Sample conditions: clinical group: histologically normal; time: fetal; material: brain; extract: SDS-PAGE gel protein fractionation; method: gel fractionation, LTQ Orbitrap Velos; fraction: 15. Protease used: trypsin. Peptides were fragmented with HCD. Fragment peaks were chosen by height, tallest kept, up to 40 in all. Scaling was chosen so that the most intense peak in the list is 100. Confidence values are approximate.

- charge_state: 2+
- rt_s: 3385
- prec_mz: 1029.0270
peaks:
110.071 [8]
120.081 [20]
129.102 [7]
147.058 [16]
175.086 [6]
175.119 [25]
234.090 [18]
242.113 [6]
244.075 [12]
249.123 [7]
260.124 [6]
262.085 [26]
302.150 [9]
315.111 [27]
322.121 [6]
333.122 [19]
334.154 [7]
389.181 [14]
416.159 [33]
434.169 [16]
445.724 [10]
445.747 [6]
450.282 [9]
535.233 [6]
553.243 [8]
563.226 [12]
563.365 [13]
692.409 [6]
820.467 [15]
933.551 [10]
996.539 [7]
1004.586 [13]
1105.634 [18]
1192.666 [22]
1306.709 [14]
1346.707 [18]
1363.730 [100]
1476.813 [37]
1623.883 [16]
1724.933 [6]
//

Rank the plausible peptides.
[Carbamyl]-MSATFIGNSTAIQELFKR [99%]

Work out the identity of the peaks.
| m/z | ion |
|---|---|
| 120.081 | F immonium |
| 147.058 | a1+ |
| 175.119 | y1+ |
| 234.090 | a2+ |
| 242.113 | SAT-H2O internal |
| 244.075 | b2-H2O+ |
| 249.123 | TF internal |
| 260.124 | SAT internal |
| 262.085 | b2+ |
| 315.111 | b3-H2O+ |
| 333.122 | b3+ |
| 416.159 | b4-H2O+ |
| 434.169 | b4+ |
| 450.282 | y3+ |
| 563.226 | b5-H2O+ |
| 563.365 | y4+ |
| 692.409 | y5+ |
| 820.467 | y6+ |
| 933.551 | y7+ |
| 1004.586 | y8+ |
| 1105.634 | y9+ |
| 1192.666 | y10+ |
| 1306.709 | y11+ |
| 1346.707 | y12-NH3+ |
| 1363.730 | y12+ |
| 1476.813 | y13+ |
| 1623.883 | y14+ |
| 1724.933 | y15+ |

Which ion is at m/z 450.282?
Peak at m/z 450.282, assigned y3+: the last 3 residues (FKR), charge 1+.